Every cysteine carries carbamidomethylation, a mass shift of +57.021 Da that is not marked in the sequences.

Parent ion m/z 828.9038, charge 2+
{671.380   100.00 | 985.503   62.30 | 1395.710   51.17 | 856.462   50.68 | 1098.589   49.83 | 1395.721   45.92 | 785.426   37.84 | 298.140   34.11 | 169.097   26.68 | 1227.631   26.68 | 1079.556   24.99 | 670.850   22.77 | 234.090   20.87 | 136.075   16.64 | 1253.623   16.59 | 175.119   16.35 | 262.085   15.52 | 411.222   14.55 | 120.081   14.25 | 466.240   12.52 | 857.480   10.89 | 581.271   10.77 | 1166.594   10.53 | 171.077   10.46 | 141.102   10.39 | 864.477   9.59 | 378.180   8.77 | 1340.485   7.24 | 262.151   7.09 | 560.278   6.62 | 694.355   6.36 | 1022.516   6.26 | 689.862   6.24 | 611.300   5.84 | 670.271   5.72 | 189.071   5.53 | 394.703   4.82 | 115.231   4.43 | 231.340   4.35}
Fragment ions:
* 175.12 = y1 +R
* 262.15 = y2 +S
* 671.38 = y7
* 785.43 = y8 +N
* 856.46 = y9 +A
* 985.50 = y10 +E
* 1098.59 = y11 +L
* 1227.63 = y12 +E
* 1395.72 = y14 +PA
* 262.09 = b2 +CT
* 234.09 = a2
* 141.10 = int(PA-CO)
* 169.10 = int(PA)
* 298.14 = int(PAE)
* 411.22 = int(PAEL)
* 611.30 = int(PAELEA)
Plausible peptides:
  CTPAELEANPGAALSR | near certain
Modified residues: only the fixed ones
Precursor mass error: -0.4 ppm
Explained intensity: 65%
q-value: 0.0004
Protein match: Aspartate--tRNA(Asp/Asn) ligase (aspS, Q51422)
Position in protein: 458-473
Stretches of unproven order: C1-T2, P3-A4, P10-L14

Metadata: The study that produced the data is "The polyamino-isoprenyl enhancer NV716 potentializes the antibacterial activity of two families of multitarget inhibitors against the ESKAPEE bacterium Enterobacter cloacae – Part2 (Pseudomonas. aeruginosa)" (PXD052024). This sample is of Pseudomonas aeruginosa BWHPSA046 origin. The sample: strain: PAO1; material: total cell lysate; extract: streptavidin enrichment of desthiobiotin-clicked proteins. Cleaved with trypsin. Measured on Q Exactive Plus. Note that fragments of known charge are reported as if singly charged.